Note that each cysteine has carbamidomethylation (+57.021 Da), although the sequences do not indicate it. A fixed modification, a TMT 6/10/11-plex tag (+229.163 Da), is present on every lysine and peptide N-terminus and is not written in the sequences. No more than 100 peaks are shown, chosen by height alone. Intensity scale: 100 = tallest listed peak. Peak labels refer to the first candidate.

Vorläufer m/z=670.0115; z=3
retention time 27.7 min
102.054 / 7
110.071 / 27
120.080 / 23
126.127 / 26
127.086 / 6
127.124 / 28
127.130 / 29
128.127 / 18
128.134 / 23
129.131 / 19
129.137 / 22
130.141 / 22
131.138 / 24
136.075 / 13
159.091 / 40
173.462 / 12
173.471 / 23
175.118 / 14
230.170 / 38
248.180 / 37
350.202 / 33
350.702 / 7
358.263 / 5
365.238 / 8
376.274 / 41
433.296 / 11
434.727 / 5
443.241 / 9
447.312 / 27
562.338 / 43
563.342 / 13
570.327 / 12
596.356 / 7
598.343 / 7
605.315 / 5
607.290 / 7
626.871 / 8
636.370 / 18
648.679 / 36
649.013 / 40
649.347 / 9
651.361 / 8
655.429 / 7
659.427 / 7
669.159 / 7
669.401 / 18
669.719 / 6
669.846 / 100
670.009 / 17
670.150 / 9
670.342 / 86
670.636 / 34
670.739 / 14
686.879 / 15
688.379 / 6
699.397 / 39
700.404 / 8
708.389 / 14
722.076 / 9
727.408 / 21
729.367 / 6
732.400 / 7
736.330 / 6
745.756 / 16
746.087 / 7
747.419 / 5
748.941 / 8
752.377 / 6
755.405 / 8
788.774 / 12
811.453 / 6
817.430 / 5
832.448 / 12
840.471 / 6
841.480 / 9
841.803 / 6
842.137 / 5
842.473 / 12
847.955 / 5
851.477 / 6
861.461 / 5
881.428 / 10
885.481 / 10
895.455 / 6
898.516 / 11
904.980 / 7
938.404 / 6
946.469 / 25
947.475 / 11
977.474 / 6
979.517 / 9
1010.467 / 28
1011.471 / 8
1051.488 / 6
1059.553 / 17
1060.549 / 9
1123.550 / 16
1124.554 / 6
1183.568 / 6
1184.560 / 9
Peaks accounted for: Imm-E = 102.05, Imm-H = 110.07, Imm-F = 120.08, tag reporter = 126.13, tag reporter = 127.12, tag reporter = 127.13, tag reporter = 128.13, tag reporter = 128.13, tag reporter = 129.13, tag reporter = 129.14, tag reporter = 130.14, tag reporter = 131.14, Imm-W = 159.09, intact tag = 230.17, y4++ = 350.20, y4++ 13C = 350.70, y1-H2O = 358.26, y1 = 376.27, y5-NH3++ = 434.73, y5++ = 443.24, y2 = 447.31, y3 = 562.34, y3 13C = 563.34, b3 = 605.32, parent-CH4SO+++ = 648.68, parent-CH4SO+++ 13C = 649.01, parent-CH4SO+++ 13C2 = 649.35, parent+++ = 670.01, y4 = 699.40, y4 13C = 700.40, b4 = 752.38, b5-CH4SO = 817.43, b5 = 881.43, y5 = 885.48, b6-CH4SO = 946.47, b6-CH4SO 13C = 947.48, b6 = 1010.47, b6 13C = 1011.47, b7-CH4SO = 1059.55, b7-CH4SO 13C = 1060.55, b7 = 1123.55, b7 13C = 1124.55
Match: M(ox)VEFEEIWHDAK
Assignment confidence: 0.99
Other possibilities: none close
Modified residues: oxidation on M1; Monoisotopic mass: 2007.0177 Da; Precursor mass error: -2.5 ppm; Intensity explained: 53%; Cleavages seen: 9 of 11; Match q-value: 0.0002; Protein match: Thioredoxin-like fold domain-containing protein (CTHT_0051560, G0SDF1); Location: 229-240; Taxon: Chaetomium thermophilum; Neutral mass: 2007.013 Da

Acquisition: organism=Thermochaetoides thermophila. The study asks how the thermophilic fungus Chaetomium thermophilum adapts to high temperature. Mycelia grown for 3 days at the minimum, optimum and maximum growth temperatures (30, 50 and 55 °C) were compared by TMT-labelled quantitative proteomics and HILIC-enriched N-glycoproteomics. Sample details: strain: CGMCC 3.17990; material: mycelium; medium: CCM medium; time: 3 days growth; temperature: 30, 50 and 55 °C mixed in one TMT set; fraction: 10. Digest: trypsin. The measurements used Q Exactive Plus as the mass spectrometer and HCD for fragmentation.